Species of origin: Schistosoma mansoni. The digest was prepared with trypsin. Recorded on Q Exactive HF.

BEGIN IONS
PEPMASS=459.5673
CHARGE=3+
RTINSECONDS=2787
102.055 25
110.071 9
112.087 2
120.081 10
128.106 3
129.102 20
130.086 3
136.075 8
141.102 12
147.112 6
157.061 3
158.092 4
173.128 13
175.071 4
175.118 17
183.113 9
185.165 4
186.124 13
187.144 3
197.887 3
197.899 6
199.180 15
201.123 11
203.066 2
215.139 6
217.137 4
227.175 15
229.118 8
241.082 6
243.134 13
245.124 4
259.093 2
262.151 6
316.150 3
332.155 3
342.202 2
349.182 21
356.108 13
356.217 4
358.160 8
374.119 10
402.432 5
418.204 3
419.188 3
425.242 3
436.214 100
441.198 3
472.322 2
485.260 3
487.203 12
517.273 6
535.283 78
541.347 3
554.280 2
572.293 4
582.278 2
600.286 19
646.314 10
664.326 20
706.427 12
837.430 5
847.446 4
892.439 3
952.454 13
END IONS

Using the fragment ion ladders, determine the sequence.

Precursor m/z 459.5673, charge 3+, neutral mass 1375.680 Da.

y ladder as read from the C-terminus, with water plus a proton (19.018) as the base:
y1 175.118: +156.100 = R
y2 262.151: +87.033 = S
y3 349.182: +87.031 = S
y4 436.214: +87.032 = S
y5 535.283: +99.069 = V
y6 664.326: +129.043 = E
y8 892.439: +228.113 = possibly D + L/I, or E + V, or M + P (order not shown)
Going from the last y ion to the whole peptide (MH+): 484.25 = an unassigned stretch

b series, reading in from the N-terminus, initial value a proton (1.007):
b2 227.175: +226.168 = possibly L/I + L/I
b3 356.217: +129.042 = E
b4 485.260: +129.043 = E
b5 600.286: +115.026 = D

Across the two ladders, b 600.286 to the complement of y 664.326: 113.08 = L/I

The steps fix [226.168 Da]EEDLEVSSSR, where a mass stands for residues that they leave open. L = Leu or Ile.

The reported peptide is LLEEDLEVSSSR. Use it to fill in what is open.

LL weighs 226.168, for the gap of 226.168.
Whole peptide: calculated 1375.683 Da, measured 1375.680.

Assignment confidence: 99%
What each peak is: 102.055: immonium E; 112.087: immonium R-NH3; 157.061: internal-SS-H2O; 158.092: y1-NH3+; 175.071: internal-SS; 175.118: y1+; 199.180: a2+; 201.123: internal-DL-CO; 215.139: internal-LE-CO; 227.175: b2+; 229.118: internal-DL; 241.082: internal-EE-H2O; 243.134: internal-LE; 245.124: y2-NH3+; 259.093: internal-EE; 262.151: y2+; 316.150: internal-EVS; 332.155: y3-NH3+; 342.202: internal-LEV; 349.182: y3+; 356.108: internal-EED-H2O; 356.217: b3+; 358.160: internal-EDL; 374.119: internal-EED; 418.204: y4-H2O+; 419.188: y4-NH3+; 436.214: y4+; 485.260: b4+; 487.203: internal-LEED; 517.273: y5-H2O+; 535.283: y5+; 572.293: a5+; 582.278: b5-H2O+; 600.286: b5+; 646.314: y6-H2O+; 664.326: y6+; 892.439: y8+